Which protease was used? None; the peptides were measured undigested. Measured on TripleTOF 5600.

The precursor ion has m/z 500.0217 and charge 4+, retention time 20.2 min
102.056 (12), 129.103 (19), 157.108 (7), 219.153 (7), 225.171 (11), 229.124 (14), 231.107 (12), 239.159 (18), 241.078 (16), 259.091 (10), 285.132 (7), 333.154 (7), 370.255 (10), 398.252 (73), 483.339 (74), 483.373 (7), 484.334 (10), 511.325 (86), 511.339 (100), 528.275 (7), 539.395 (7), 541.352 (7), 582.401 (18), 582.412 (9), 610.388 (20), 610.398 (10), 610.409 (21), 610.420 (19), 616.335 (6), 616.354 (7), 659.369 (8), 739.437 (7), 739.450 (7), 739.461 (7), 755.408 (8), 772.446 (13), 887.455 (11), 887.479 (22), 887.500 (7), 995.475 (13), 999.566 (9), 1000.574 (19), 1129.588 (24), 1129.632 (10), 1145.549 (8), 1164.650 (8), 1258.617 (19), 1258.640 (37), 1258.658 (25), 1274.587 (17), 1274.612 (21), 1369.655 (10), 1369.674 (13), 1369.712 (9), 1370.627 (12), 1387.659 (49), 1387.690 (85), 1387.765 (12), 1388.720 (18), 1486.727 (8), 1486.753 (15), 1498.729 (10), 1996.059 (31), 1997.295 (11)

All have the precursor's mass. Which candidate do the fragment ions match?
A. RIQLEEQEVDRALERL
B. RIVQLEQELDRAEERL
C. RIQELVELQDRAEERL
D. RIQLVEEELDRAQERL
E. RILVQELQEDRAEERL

D, RIQLVEEELDRAQERL. How many b and y ions match? 3 for A, 4 for B, 4 for C, 11 for D and 5 for E.

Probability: 99%
Peaks accounted for:
102.056	E immonium
370.255	a3
398.252	b3
483.339	a4
511.339	b4
528.275	y4-NH3
582.412	a5
610.409	b5
616.335	y5
739.450	b6
755.408	y6-NH3
772.446	y6
887.479	y7
1129.588	y9
1258.640	y10
1369.674	y11-H2O
1387.690	y11
1486.753	y12